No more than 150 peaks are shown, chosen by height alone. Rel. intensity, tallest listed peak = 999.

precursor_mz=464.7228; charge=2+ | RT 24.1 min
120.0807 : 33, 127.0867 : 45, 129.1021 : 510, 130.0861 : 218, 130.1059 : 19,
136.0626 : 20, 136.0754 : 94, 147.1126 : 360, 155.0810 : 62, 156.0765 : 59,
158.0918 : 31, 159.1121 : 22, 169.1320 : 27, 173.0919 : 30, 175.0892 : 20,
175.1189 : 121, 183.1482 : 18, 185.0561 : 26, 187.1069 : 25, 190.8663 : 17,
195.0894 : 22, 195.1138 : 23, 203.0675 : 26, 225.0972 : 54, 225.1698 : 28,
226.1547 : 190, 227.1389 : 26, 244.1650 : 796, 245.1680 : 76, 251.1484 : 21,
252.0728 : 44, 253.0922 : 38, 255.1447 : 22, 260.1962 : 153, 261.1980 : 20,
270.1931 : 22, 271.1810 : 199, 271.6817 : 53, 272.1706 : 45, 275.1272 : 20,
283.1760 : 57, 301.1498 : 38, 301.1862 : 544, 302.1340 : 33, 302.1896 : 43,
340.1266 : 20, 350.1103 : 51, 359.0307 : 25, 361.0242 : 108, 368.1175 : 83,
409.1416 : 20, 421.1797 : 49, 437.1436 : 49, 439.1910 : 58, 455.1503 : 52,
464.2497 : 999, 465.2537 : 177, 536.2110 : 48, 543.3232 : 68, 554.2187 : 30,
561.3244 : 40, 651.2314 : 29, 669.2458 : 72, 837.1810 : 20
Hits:
* DDHSVDIK, 50%
* DDHSVDLK, 50%
Neutral mass: 927.431 Da
Explained peaks under the best match:
* 129.10 = y1-18
* 130.09 = y1-17
* 130.11 = y1-18 M+1
* 147.11 = y1
* 203.07 = a2
* 260.20 = y2
* 261.20 = y2 M+1
* 302.13 = int SVD
* 340.13 = a3
* 350.11 = b3-18
* 368.12 = b3
* 437.14 = b4-18
* 439.19 = int DHSV
* 455.15 = b4
* 536.21 = b5-18
* 554.22 = b5
* 561.32 = y5
* 651.23 = b6-18
* 669.25 = b6

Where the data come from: Trypsin shaving of the conidial surface of four Aspergillus species (A. fumigatus, A. fischeri, A. oerlinghausenensis, A. lentulus) in resting and swollen (4 h germinated) conidia. The aim is to find surface proteins unique to A. fumigatus. Three biological replicates per species. Digestion of the proteins employed trypsin. The instrument in this experiment was Q Exactive HF.